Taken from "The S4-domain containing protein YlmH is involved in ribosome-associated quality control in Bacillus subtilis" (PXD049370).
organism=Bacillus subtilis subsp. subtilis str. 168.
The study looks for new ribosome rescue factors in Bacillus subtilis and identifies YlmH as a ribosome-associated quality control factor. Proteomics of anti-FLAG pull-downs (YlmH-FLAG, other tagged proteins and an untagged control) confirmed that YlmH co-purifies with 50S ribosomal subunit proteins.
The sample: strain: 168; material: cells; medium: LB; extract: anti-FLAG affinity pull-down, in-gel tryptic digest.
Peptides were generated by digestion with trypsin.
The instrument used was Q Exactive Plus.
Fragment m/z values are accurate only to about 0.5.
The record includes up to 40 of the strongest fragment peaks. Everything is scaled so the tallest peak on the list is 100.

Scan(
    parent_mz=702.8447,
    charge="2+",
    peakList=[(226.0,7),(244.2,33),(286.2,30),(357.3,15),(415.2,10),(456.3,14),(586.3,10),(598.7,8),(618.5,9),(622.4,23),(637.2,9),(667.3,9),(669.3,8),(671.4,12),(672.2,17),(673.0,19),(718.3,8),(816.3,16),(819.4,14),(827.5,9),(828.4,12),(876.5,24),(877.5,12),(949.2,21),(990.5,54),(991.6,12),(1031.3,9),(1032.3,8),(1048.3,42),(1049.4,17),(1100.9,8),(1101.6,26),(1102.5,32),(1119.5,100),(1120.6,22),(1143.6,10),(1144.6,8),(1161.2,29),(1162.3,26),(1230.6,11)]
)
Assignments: {"244.2": "y2 +PK", "357.3": "y3 +L", "456.3": "y4 +V", "718.3": "y6 +FD", "819.4": "y7 +T", "876.5": "y8 +G", "990.5": "y9 +N", "1119.5": "y10 +E", "286.2": "b2 +(+26)-MQ", "415.2": "b3 +E", "586.3": "b5 +NG", "949.2": "b8 +TFD", "1048.3": "b9 +V", "226.0": "y2-H2O", "1101.6": "y10-H2O", "1102.5": "y10-NH3", "669.3": "b6-H2O", "816.3": "b7-H2O", "1230.6": "y11-NH3 or a11", "877.5": "y8 M+1", "991.6": "y9 M+1", "1049.4": "b9 M+1", "1120.6": "y10 M+1"}
Match: (+26)-MQENGTFDVLPK (favoured, 75%)
Measured neutral mass: 1403.675 Da